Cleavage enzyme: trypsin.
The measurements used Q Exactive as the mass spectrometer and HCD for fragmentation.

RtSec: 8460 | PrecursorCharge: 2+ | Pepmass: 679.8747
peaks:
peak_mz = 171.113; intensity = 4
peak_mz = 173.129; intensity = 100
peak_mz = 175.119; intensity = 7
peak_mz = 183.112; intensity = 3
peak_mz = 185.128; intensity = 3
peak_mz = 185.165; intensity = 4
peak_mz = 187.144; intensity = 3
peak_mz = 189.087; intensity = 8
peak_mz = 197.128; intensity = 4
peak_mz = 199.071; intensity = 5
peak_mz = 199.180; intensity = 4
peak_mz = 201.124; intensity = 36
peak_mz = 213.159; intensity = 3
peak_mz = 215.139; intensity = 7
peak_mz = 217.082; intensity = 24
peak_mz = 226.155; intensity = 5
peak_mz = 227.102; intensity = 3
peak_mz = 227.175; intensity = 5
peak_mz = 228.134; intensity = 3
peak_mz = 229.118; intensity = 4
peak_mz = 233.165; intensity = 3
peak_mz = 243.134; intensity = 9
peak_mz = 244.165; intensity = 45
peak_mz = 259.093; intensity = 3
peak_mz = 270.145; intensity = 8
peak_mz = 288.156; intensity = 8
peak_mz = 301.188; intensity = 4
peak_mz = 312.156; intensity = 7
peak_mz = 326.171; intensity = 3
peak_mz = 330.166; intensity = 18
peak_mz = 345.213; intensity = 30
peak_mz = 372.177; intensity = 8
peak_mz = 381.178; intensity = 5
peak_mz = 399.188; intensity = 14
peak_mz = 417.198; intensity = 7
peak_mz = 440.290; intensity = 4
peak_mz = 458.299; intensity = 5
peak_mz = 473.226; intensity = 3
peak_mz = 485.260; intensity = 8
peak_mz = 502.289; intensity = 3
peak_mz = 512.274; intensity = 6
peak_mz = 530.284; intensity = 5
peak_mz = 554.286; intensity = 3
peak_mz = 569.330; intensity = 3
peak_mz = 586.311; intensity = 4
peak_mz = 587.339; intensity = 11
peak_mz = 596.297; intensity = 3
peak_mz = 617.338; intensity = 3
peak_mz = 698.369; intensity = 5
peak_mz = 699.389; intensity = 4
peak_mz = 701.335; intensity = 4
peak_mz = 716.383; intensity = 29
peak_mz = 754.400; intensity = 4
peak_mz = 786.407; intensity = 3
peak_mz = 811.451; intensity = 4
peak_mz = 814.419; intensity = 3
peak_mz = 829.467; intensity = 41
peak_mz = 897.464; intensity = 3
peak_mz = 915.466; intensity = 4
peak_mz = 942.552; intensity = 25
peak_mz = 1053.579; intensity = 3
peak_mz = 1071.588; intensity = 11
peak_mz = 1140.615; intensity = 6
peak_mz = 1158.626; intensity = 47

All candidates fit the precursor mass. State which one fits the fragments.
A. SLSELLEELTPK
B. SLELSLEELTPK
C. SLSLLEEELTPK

It is A, SLSELLEELTPK. Matched b and y ion counts: 13 for A, 10 for B and 9 for C.

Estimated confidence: firm
Peak identities:
173.13  a2
183.11  b2-H2O
187.14  internal LT-CO
189.09  internal SE-CO
197.13  internal LT-H2O
199.07  internal SE-H2O
199.18  internal LL-CO
201.12  b2
215.14  internal LT
217.08  internal SE
226.16  y2-H2O
227.18  internal LL
243.13  internal EL
244.17  y2
259.09  internal EE
270.15  b3-H2O
288.16  b3
312.16  internal LSE-H2O
330.17  internal LSE
345.21  y3
372.18  internal LEE
399.19  b4-H2O
417.20  b4
440.29  y4-H2O
458.30  y4
473.23  internal EELT
485.26  internal ELLE
502.29  a5
512.27  b5-H2O
530.28  b5
569.33  y5-H2O
587.34  y5
698.37  y6-H2O
716.38  y6
754.40  b7-H2O
811.45  y7-H2O
829.47  y7
942.55  y8
1053.58  y9-H2O
1071.59  y9
1140.62  y10-H2O
1158.63  y10